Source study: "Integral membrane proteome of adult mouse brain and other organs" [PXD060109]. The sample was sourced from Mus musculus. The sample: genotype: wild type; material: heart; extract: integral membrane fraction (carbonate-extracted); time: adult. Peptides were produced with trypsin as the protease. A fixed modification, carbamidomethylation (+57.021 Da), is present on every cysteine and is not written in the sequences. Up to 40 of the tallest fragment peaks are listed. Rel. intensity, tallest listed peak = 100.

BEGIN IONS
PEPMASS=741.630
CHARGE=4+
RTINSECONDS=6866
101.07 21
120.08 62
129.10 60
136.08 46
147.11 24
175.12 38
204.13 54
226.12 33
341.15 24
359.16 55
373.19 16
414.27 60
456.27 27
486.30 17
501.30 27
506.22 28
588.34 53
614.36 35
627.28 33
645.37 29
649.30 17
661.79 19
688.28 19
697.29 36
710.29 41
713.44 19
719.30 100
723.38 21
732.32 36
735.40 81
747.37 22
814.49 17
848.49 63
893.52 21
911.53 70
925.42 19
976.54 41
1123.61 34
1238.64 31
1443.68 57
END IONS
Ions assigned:
mz,ion
101.07,Imm-Q
120.08,Imm-F
175.12,y1
341.15,int. DQP
373.19,int. PFQ
456.27,y8^2+
486.30,y4
614.36,y5
627.28,b6
649.30,b12^2+
713.44,y6
893.52,y8-18
911.53,y8
925.42,b9
Shortlist:
1) FGGEHVPNSPFQVTALAGDQPTVQTPLR (0.90)
Chemical formula: C132H203N37O41; Monoisotopic mass: 2962.4937 Da; Precursor neutral mass: 2962.491 Da; Order not shown by the fragments: F1-V6, P7-S9, P10-Q12, V13-Q20, P21-T22, T25-L27